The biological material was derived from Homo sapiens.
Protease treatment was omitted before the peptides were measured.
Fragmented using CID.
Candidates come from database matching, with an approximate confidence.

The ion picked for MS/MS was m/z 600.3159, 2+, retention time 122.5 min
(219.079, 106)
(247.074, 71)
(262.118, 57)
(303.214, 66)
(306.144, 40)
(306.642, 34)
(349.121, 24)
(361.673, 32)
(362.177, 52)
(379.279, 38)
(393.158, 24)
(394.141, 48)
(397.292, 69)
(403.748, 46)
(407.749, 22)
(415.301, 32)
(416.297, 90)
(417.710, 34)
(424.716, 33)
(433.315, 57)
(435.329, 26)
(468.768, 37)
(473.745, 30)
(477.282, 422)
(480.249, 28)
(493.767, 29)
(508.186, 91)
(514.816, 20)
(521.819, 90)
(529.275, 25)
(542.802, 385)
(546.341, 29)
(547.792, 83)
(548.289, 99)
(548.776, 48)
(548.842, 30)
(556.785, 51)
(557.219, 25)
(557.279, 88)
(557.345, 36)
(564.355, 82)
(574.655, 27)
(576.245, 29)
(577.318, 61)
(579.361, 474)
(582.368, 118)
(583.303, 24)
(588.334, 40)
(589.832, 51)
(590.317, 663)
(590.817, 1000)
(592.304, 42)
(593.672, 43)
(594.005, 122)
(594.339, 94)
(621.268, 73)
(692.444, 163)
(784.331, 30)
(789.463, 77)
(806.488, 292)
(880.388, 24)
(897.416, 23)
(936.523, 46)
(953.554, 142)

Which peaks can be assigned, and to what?
y2 +KR at 303.214; y3 +I at 416.297; y4 +Y at 579.361; y5 +I at 692.444; y6 +N at 806.488; y6^2 at 403.748; y7 +F at 953.554; y7^2 at 477.282; y8^2 +M at 542.802; b2 +DM at 247.074; b3 +F at 394.141; b4 +N at 508.186; b5 +I at 621.268; b6 +Y at 784.331; b7 +I at 897.416; y6-17 at 789.463; y7-17 at 936.523; y7-17^2 at 468.768; b7-17 at 880.388; a2 at 219.079; FN internal at 262.118; MFN internal at 393.158

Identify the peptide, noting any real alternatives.
- DMFNIYIKR (99%)

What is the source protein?
Pre-mRNA-splicing factor SYF1 (XAB2, Q9HCS7), residues 630 to 638.

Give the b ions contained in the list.
b2, b3, b4, b5, b6 and b7.

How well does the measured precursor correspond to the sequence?
m/z (calc) = 600.3157; error = +0.3 ppm.